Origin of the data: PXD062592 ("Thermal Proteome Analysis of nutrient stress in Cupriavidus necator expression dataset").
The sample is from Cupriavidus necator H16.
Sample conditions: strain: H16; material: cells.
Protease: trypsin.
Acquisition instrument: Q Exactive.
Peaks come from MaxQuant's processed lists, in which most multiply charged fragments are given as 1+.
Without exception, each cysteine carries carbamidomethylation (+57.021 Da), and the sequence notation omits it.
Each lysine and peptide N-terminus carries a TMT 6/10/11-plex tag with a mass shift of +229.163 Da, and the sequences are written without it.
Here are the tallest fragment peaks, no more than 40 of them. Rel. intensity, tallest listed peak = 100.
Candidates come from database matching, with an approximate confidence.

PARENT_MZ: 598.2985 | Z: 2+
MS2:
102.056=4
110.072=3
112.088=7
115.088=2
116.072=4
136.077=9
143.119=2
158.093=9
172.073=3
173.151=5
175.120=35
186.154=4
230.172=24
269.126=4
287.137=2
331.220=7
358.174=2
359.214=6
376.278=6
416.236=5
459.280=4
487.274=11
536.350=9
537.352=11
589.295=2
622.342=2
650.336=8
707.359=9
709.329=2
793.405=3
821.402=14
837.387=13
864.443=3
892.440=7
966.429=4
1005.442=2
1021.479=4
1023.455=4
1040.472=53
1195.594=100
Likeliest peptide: EGAYGNAER - 0.99
Theoretical neutral mass: 1194.5832 Da | Backbone bonds with an ion: 8 of 8 | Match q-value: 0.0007 | Organism: Cupriavidus necator | Precursor neutral mass: 1194.582 Da
Annotation: 1195.594: precursor, 175.120: y1, 230.172: cleaved tag, 821.402: b6, 837.387: y8, 487.274: b3, 707.359: b5, 158.093: y1-NH3, 136.077: Y immonium, 650.336: b4, 892.440: b7, 331.220: a1, 112.088: R-NH3 immonium, 359.214: b1, 416.236: b2, 459.280: a3, 1021.479: b8, 102.056: E immonium, 864.443: a7, 793.405: a6, 622.342: a4, 709.329: y6, 287.137: y2-NH3, 589.295: precursor-H2O(2+), 358.174: y3-NH3